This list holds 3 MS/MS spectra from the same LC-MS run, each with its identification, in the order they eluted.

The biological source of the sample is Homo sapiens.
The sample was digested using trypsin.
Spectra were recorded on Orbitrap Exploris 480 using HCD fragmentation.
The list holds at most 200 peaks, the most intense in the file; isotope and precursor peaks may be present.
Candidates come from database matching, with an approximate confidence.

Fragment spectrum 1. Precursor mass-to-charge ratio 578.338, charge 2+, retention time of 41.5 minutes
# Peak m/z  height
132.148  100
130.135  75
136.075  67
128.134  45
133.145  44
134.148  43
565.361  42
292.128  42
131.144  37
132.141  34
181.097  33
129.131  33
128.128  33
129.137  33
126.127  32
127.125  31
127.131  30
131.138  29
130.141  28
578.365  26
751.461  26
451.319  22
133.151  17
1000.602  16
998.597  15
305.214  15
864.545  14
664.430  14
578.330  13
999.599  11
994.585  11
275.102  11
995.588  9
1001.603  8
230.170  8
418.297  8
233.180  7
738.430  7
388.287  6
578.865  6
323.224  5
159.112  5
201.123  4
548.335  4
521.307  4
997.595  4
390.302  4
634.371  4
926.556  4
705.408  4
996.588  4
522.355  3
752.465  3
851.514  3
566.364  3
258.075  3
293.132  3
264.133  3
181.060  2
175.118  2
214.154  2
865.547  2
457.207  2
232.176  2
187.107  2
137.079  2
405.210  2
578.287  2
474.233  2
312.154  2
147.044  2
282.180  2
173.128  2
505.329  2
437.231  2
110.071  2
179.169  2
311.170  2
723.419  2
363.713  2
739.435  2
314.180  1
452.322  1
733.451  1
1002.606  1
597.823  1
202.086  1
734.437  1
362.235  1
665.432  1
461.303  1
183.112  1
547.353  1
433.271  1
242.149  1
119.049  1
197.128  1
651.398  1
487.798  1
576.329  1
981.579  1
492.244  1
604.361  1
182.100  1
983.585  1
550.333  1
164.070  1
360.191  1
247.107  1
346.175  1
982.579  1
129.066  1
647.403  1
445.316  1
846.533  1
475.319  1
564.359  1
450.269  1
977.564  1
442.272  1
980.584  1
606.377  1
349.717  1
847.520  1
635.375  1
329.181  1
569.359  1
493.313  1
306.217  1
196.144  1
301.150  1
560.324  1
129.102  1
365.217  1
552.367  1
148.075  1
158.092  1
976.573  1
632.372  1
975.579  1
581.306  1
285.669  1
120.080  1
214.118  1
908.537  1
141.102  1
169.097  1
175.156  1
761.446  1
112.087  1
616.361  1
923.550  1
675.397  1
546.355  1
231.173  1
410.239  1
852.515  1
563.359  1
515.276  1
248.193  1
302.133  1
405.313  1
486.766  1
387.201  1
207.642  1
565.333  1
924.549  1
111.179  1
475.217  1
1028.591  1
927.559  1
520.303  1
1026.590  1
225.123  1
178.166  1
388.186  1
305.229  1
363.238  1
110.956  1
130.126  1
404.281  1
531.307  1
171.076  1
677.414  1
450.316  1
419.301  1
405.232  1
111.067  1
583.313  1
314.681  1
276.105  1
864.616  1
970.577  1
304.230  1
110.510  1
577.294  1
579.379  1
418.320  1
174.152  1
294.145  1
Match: YQISVNK(tmtpro)
Confidence in the match: 0.98
Protein's organism: Homo sapiens
Marked peaks: 126.127 (tag reporter) | 127.125 (tag reporter) | 127.131 (tag reporter) | 128.128 (tag reporter) | 128.134 (tag reporter) | 129.131 (tag reporter) | 129.137 (tag reporter) | 130.135 (tag reporter) | 130.141 (tag reporter) | 131.138 (tag reporter) | 131.144 (tag reporter) | 132.141 (tag reporter) | 132.148 (tag reporter) | 133.145 (tag reporter) | 133.151 (tag reporter) | 134.148 (tag reporter) | 136.075 (Y immonium) | 137.079 (Y immonium 13C) | 159.112 (internal-SV-CO) | 169.097 (internal-SV-H2O) | 173.128 (internal-IS-CO) | 183.112 (internal-IS-H2O) | 187.107 (internal-SV) | 201.123 (internal-IS) | 214.118 (internal-VN) | 214.154 (internal-QI-CO) | 242.149 (internal-QI) | 264.133 (a2) | 275.102 (b2-NH3) | 276.105 (b2-NH3 13C) | 292.128 (b2) | 293.132 (b2 13C) | 301.150 (internal-SVN) | 305.214 (intact tag) | 306.217 (intact tag 13C) | 311.170 (internal-QIS-H2O) | 329.181 (internal-QIS) | 387.201 (b3-H2O) | 388.186 (b3-NH3) | 405.210 (b3) | 451.319 (y1) | 452.322 (y1 13C) | 474.233 (b4-H2O) | 475.217 (b4-NH3) | 487.798 (y6-H2O++) | 492.244 (b4) | 547.353 (y2-H2O) | 548.335 (y2-NH3) | 565.361 (y2) | 566.364 (y2 13C) | 647.403 (y3-NH3) | 664.430 (y3) | 665.432 (y3 13C) | 733.451 (y4-H2O) | 734.437 (y4-NH3) | 751.461 (y4) | 752.465 (y4 13C) | 846.533 (y5-H2O) | 847.520 (y5-NH3) | 864.545 (y5) | 865.547 (y5 13C) | 975.579 (y6-NH3)

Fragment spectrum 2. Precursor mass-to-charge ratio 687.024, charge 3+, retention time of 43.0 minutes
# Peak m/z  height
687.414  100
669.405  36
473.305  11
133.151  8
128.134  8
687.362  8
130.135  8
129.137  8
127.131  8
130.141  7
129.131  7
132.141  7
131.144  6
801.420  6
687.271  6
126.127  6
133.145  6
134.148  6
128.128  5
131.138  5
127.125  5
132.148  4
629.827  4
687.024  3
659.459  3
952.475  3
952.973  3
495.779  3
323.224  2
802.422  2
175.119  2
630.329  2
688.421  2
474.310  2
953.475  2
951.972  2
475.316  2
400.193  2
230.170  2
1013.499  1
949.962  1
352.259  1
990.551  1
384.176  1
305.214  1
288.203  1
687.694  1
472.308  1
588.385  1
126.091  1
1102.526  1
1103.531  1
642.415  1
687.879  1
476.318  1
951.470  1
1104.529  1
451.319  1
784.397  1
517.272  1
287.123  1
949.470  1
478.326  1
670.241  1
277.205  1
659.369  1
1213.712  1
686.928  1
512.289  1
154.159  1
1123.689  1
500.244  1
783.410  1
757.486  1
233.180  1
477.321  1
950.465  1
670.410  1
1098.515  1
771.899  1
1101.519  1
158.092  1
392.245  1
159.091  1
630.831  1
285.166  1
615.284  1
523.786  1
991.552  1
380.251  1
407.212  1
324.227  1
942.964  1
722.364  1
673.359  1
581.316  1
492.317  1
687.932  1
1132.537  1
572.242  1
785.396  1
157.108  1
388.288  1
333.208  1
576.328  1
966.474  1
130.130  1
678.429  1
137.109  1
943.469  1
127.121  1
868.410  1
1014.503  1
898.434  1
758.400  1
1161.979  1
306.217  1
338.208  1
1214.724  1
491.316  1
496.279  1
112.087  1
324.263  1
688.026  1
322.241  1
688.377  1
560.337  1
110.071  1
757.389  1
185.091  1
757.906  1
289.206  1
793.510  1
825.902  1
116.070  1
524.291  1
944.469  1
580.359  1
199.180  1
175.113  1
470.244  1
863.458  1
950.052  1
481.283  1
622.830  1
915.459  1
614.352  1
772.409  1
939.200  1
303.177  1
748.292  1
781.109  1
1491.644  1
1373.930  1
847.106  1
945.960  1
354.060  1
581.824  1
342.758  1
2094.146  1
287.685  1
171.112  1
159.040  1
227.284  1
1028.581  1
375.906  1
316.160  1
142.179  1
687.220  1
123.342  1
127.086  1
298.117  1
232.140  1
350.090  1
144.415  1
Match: (tmtpro)-SPSWQRPN(deam)QGVPSTGR
Confidence in the match: 0.98
Protein's organism: Homo sapiens
Marked peaks: 112.087 (R-NH3 immonium) | 126.127 (tag reporter) | 127.121 (tag reporter) | 127.125 (tag reporter) | 127.131 (tag reporter) | 128.128 (tag reporter) | 128.134 (tag reporter) | 129.131 (tag reporter) | 129.137 (tag reporter) | 130.130 (tag reporter) | 130.135 (tag reporter) | 130.141 (tag reporter) | 131.138 (tag reporter) | 131.144 (tag reporter) | 132.141 (tag reporter) | 132.148 (tag reporter) | 133.145 (tag reporter) | 133.151 (tag reporter) | 134.148 (tag reporter) | 157.108 (y1-H2O) | 158.092 (y1-NH3) | 159.091 (W immonium) | 175.119 (y1) | 232.140 (y2) | 305.214 (intact tag) | 306.217 (intact tag 13C) | 316.160 (y3-NH3) | 392.245 (b1) | 500.244 (y5-NH3) | 517.272 (y5) | 523.786 (b6++) | 524.291 (b6++ 13C) | 576.328 (b3) | 629.827 (b8++) | 630.329 (b8++ 13C) | 630.831 (b8++ 13C2) | 673.359 (y7) | 687.024 (prec+++) | 687.362 (prec+++ 13C) | 687.694 (prec+++ 13C2) | 688.026 (prec+++ 13C3) | 722.364 (b10++) | 771.899 (b11++) | 783.410 (y8-H2O) | 784.397 (y8-NH3) | 785.396 (y8-NH3 13C) | 801.420 (y8) | 802.422 (y8 13C) | 825.902 (y15-NH3++) | 898.434 (y9-H2O) | 1013.499 (y10) | 1014.503 (y10 13C)

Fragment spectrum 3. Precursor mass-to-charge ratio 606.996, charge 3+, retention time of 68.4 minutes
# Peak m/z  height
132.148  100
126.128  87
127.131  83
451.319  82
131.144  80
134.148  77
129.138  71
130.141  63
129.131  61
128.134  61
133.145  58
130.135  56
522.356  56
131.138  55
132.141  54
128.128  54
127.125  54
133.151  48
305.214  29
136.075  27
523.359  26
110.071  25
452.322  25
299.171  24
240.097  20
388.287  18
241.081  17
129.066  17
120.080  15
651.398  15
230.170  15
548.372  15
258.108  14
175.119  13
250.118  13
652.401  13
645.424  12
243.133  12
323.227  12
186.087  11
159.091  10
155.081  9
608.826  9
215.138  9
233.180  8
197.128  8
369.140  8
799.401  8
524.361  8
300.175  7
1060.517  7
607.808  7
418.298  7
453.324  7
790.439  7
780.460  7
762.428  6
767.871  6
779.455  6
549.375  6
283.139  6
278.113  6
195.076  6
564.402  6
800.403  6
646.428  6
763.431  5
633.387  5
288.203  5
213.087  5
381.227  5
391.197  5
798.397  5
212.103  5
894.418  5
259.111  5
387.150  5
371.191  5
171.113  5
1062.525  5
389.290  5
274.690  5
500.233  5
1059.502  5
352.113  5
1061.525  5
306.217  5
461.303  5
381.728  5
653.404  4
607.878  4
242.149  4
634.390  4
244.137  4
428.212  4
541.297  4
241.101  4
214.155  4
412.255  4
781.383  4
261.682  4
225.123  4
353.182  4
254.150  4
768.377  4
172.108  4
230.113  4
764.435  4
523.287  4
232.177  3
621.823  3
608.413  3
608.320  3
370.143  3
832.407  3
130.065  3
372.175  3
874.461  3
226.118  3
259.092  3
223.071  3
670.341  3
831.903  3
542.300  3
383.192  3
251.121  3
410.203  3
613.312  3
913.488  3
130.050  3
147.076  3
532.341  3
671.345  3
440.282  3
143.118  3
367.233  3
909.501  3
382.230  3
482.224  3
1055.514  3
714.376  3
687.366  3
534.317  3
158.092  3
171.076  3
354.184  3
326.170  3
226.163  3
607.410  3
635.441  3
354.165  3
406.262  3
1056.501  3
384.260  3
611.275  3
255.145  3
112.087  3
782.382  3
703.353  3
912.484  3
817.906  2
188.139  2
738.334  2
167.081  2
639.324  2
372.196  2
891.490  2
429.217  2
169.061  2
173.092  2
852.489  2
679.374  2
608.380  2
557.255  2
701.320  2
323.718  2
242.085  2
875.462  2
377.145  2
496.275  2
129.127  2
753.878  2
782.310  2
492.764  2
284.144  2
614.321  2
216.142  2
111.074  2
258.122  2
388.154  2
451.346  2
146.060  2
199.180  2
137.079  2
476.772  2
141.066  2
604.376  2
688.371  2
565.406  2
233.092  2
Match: IGQLEEQLEQEAK(tmtpro)
Confidence in the match: 0.99
Protein's organism: Homo sapiens
Marked peaks: 126.128 (tag reporter) | 127.125 (tag reporter) | 127.131 (tag reporter) | 128.128 (tag reporter) | 128.134 (tag reporter) | 129.127 (tag reporter) | 129.131 (tag reporter) | 129.138 (tag reporter) | 130.135 (tag reporter) | 130.141 (tag reporter) | 131.138 (tag reporter) | 131.144 (tag reporter) | 132.141 (tag reporter) | 132.148 (tag reporter) | 133.145 (tag reporter) | 133.151 (tag reporter) | 134.148 (tag reporter) | 143.118 (a2) | 171.113 (b2) | 226.163 (y1++) | 261.682 (y2++) | 299.171 (b3) | 300.175 (b3 13C) | 305.214 (intact tag) | 306.217 (intact tag 13C) | 353.182 (internal-QLE-H2O) | 354.165 (internal-LEE-H2O) | 369.140 (internal-EEQ-H2O) | 370.143 (internal-EEQ-H2O 13C) | 371.191 (internal-QLE) | 372.175 (internal-LEE) | 372.196 (internal-QLE 13C) | 381.227 (y4-H2O++) | 381.728 (y4-H2O++ 13C) | 382.230 (y4-H2O++ 13C2) | 384.260 (a4) | 387.150 (internal-EEQ) | 388.154 (internal-EEQ 13C) | 412.255 (b4) | 428.212 (internal-GQLE) | 429.217 (internal-GQLE 13C) | 451.319 (y1) | 452.322 (y1 13C) | 453.324 (y1 13C2) | 500.233 (internal-QLEE) | 522.356 (y2) | 523.287 (b5-H2O) | 523.359 (y2 13C) | 524.361 (y2 13C2) | 541.297 (b5) | 633.387 (y3-H2O) | 634.390 (y3-H2O 13C) | 651.398 (y3) | 652.401 (y3 13C) | 653.404 (y3 13C2) | 670.341 (b6) | 762.428 (y4-NH3) | 763.431 (y4-NH3 13C) | 764.435 (y4-NH3 13C2) | 779.455 (y4) | 798.397 (b7)